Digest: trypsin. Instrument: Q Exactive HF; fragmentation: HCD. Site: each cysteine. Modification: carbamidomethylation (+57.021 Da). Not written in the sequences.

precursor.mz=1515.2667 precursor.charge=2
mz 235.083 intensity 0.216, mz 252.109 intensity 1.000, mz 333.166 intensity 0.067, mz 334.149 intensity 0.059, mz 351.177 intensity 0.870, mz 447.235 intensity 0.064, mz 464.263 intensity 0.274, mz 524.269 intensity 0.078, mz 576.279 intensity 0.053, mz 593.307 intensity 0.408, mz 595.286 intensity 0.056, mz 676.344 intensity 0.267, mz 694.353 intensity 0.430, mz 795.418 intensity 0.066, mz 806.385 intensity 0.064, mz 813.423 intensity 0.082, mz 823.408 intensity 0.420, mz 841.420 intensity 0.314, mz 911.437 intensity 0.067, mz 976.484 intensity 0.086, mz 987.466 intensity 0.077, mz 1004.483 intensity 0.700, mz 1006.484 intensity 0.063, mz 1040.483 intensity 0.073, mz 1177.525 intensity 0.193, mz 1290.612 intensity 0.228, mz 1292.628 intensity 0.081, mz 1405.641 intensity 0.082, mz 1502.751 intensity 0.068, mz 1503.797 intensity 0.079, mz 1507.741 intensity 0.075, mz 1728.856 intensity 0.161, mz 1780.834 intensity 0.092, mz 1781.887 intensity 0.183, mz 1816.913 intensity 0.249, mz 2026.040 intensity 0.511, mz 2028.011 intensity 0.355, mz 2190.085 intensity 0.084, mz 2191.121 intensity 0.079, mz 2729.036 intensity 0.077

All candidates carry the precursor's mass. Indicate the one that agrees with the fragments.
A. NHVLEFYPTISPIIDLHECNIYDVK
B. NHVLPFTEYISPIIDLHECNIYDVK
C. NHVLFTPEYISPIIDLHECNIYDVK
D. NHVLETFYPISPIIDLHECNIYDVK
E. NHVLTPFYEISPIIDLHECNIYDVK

D (NHVLETFYPISPIIDLHECNIYDVK).

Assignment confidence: very strong, 99%
Ions assigned: 235.083: b2-NH3 | 252.109: b2 | 333.166: b3-H2O | 334.149: b3-NH3 | 351.177: b3 | 447.235: b4-NH3 | 464.263: b4 | 524.269: y4 | 576.279: b5-NH3 | 593.307: b5 | 676.344: b6-H2O | 694.353: b6 | 813.423: a7 | 823.408: b7-H2O | 841.420: b7 | 911.437: y7 | 976.484: a8 | 987.466: b8-NH3 | 1004.483: b8 | 1040.483: y8 | 1177.525: y9 | 1290.612: y10 | 1405.641: y11 | 1728.856: y14 | 2026.040: y17